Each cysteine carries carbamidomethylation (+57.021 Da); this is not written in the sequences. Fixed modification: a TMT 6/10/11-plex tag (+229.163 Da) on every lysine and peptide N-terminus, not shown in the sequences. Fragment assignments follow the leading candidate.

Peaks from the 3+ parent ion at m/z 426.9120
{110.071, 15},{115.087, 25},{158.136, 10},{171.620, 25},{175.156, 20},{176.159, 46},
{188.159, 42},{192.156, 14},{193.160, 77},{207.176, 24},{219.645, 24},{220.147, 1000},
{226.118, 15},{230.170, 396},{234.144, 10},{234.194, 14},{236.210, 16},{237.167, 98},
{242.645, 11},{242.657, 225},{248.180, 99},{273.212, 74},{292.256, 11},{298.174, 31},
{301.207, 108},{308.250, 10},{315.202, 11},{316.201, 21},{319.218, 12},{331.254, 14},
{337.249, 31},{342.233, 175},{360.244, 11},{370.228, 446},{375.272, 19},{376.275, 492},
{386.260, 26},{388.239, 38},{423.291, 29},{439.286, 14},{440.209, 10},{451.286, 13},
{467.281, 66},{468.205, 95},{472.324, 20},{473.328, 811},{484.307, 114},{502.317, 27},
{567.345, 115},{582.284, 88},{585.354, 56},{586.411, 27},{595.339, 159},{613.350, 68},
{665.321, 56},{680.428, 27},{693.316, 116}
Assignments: 376.275 is y1; 473.328 is y2; 237.167 is y2²⁺; 586.411 is y3; 301.207 is b1; 693.316 is b5; 595.339 is b5-H3PO4; 273.212 is a1; 665.321 is a5; 230.170 is intact tag
Call: AGS(+79.97)PALPK
P(correct): 0.85
Alternative assignments: n/a
PTMs: phosphorylation on S3 | Formula: C49[13C]8H98N11[15N]2O17P | Error: -0.7 ppm | Matched intensity: 41% | Bond coverage: 4 of 7 | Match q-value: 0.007 | Protein: BarH-like 1 homeobox protein (BARHL1, Q9BZE3) | Position in protein: 17-24 | Protein's organism: Homo sapiens | Measured neutral mass: 1277.714 Da | Order not fixed by the main ion series: G2-A5

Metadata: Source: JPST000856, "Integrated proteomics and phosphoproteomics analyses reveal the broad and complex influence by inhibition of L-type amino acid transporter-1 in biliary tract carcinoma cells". Species of origin: Homo sapiens. Digestion: trypsin. MS/MS acquired on Q Exactive.